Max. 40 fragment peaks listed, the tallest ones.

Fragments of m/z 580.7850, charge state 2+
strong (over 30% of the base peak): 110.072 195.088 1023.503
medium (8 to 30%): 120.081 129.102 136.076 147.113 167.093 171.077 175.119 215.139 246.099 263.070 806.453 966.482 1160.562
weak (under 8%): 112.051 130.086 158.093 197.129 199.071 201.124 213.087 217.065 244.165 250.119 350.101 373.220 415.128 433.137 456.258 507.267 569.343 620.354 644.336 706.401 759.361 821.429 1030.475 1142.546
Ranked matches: {"HGC[Carbamidomethyl]SVIFANR": "99%"}
Calculated monoisotopic mass: 1159.5557 Da; Precursor mass error: -0.2 ppm; Explained intensity: 60%; Backbone bonds with an ion: 6 of 9; Neutral mass: 1159.555 Da; Stretches of unproven order: S4-V5, F7-N9
Identified fragments:
H immonium: 110.072
y9+: 1023.503
b2+: 195.088
y1+: 175.119
y8+: 966.482
F immonium: 120.081
p+: 1160.562
y7+: 806.453
a2+: 167.093
y5+: 620.354
y4+: 507.267
y1-NH3+: 158.093

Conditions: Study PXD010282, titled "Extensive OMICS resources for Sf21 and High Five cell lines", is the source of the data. The study's record names Spodoptera frugiperda and Trichoplusia ni. Experimental condition: strain: Sf21; material: cells; extract: tryptic peptides, high pH reversed-phase prefractionated; method: MaxQuant Andromeda peak list, HCD FTMS. The protease used was trypsin. Fragment m/z values are singly charged equivalents where a charge could be assigned, and as recorded otherwise.